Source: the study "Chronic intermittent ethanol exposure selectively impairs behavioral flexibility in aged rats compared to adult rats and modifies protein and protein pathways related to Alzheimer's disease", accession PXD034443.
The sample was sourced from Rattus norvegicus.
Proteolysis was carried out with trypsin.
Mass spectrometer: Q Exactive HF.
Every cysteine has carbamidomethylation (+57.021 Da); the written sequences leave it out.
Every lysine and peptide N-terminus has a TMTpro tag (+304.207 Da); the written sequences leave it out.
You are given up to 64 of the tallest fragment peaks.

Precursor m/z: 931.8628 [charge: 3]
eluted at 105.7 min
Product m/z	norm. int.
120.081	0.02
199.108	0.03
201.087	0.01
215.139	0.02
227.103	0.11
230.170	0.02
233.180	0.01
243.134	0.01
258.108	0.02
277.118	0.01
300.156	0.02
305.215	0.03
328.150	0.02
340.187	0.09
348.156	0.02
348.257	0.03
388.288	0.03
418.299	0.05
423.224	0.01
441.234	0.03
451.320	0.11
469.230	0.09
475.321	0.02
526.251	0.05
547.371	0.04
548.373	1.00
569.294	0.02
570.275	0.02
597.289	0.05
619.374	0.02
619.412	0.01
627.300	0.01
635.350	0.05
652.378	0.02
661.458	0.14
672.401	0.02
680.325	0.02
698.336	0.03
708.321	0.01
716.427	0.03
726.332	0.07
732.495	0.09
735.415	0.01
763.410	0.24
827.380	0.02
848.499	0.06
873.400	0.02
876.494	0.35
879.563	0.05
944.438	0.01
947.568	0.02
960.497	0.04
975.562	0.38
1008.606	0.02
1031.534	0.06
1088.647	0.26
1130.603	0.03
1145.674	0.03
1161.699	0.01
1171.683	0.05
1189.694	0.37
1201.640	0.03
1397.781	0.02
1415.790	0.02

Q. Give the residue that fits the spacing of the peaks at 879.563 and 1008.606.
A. A gap of 129.043 fits glutamate (E), residue mass 129.043.

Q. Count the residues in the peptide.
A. Residue count: 20.

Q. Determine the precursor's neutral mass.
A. 2792.567 Da, obtained as 3 × (m/z − 1.00728).

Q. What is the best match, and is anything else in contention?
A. LGCQIVLTPELEGAEFALPK
Assignment confidence: very strong

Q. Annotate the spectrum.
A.
- F immonium, 120.081
- internal-TP, 199.108
- internal-AE, 201.087
- internal-LT, 215.139
- internal-PE, 227.103
- internal-EL, 243.134
- internal-EGA, 258.108
- internal-EF, 277.118
- internal-LEG, 300.156
- intact tag, 305.215
- internal-TPE, 328.150
- internal-PEL, 340.187
- internal-AEF, 348.156
- b1, 418.299
- internal-LTPE, 441.234
- y1, 451.320
- internal-PELE, 469.230
- b2, 475.321
- internal-PELEG, 526.251
- y2, 548.373
- internal-PELEGA, 597.289
- b3, 635.350
- y3, 661.458
- y4, 732.495
- a4, 735.415
- b4, 763.410
- a5, 848.499
- b5, 876.494
- y5, 879.563
- a6, 947.568
- b6, 975.562
- y6, 1008.606
- b7, 1088.647
- a8, 1161.699
- b8-H2O, 1171.683
- b8, 1189.694
- b10-H2O, 1397.781
- b10, 1415.790

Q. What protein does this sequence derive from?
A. Ferredoxin-2, mitochondrial (Fdx2, A6JNN6), residues 140 to 159; the same sequence is also encoded elsewhere (other genes: 1).